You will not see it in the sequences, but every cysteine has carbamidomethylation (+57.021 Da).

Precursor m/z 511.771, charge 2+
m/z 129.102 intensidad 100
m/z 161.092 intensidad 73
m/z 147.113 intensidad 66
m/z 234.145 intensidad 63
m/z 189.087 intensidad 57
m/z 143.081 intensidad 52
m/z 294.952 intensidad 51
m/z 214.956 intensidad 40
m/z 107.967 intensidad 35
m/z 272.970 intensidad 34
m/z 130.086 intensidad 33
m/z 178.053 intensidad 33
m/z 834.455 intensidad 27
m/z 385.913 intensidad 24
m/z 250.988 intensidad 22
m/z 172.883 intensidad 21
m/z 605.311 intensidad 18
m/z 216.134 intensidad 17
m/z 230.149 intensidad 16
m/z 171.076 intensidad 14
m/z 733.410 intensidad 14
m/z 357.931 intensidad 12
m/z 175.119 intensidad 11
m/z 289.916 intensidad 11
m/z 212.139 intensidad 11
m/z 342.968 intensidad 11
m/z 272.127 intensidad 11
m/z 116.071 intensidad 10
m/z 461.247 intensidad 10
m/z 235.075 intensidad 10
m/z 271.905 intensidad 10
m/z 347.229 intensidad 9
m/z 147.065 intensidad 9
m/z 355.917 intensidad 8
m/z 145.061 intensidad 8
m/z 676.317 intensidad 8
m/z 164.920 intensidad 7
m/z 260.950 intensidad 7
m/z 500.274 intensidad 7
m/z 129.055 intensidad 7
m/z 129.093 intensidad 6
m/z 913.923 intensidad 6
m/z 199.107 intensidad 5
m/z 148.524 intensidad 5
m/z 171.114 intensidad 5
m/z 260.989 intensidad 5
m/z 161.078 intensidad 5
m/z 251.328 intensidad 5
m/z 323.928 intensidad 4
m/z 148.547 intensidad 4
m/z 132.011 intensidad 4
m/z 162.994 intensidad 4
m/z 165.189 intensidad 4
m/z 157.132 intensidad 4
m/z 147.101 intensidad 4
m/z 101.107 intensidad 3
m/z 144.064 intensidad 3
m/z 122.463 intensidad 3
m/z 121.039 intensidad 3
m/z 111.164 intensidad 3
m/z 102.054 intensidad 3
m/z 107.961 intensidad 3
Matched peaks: 147.113 is y1 +K, 234.145 is y2 +S, 347.229 is y3 +L, 605.311 is y5 +EE, 733.410 is y6 +K, 834.455 is y7 +T, 461.247 is y8^2 +S, 189.087 is b2 +TS, 676.317 is b6, 129.102 is y1-H2O, 130.086 is y1-NH3, 216.134 is y2-H2O, 171.076 is b2-H2O, 272.127 is b3-H2O, 161.092 is a2, 500.274 is internal KEEL, 101.107 is immonium K, 102.054 is immonium E
First choice: TSTKEELSK (99%)
Modified residues: none | Formula: C42H75N11O18 | Calculated monoisotopic mass: 1021.5292 Da | Backbone bonds with an ion: 7 of 8 | Order not shown by the fragments: none

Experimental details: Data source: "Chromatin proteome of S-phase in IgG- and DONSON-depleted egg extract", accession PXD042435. The sample was taken from Xenopus laevis. Proteins were proteolysed with trypsin. MS instrument: Orbitrap Fusion Lumos.